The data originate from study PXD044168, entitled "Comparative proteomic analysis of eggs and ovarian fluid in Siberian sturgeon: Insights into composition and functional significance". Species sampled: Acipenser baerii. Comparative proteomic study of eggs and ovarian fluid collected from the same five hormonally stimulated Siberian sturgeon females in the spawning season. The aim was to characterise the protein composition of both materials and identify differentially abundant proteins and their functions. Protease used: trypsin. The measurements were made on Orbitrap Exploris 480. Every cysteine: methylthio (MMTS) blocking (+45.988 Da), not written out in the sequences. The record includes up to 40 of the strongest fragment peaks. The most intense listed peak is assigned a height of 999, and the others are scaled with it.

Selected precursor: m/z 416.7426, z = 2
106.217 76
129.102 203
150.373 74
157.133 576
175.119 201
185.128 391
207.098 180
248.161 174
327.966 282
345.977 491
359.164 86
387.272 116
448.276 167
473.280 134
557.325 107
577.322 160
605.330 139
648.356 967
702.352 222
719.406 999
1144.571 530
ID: LAAETVTK - very high, 99%
Theoretical neutral mass: 831.4702 Da
Share of listed intensity explained: 58%
Bonds covered: 5 of 7
From protein: 10 kDa heat shock protein, mitochondrial (EOD39_5900, A0A444UCH9)
Location: 195-202
Neutral mass: 831.471 Da
Stretches of unproven order: T5-V6, T7-K8
Identified fragments: y7 at 719.406, y6 at 648.356, a2 at 157.133, b2 at 185.128, y1-H2O at 129.102, y2 at 248.161, y4 at 448.276, y5 at 577.322